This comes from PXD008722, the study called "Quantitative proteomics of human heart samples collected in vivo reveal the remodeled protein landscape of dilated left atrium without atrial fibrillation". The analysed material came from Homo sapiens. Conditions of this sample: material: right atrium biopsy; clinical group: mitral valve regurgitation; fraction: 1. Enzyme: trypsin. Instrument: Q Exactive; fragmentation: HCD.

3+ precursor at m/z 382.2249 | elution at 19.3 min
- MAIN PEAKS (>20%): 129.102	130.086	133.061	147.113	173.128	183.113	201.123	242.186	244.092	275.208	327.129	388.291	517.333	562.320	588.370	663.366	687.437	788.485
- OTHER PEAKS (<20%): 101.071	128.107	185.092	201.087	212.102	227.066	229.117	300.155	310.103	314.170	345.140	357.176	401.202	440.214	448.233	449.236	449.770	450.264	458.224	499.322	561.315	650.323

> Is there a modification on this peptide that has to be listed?
Negative.

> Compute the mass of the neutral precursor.
From (m/z − 1.00728) × 3 we get 1143.653 Da.

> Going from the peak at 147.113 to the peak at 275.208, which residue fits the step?
For a gap of 128.095, the match is lysine (K), with residue mass 128.095.

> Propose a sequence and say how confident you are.
- LDQTVAELKK (prob. 99%)

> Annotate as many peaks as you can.
imm Q	101.07
y1-18	129.10
y1-17	130.09
y1	147.11
internal-AE	201.09
a2	201.12
b2	229.12
internal-LK	242.19
internal-DQ	244.09
y2	275.21
internal-VAE	300.16
internal-AEL	314.17
internal-DQT-18	327.13
internal-DQT	345.14
b3	357.18
y3	388.29
internal-TVAE	401.20
b4-18	440.21
y8-18^2	449.77
y8-17^2	450.26
b4	458.22
y4-18	499.32
y4	517.33
y5	588.37
y6	687.44
y7	788.49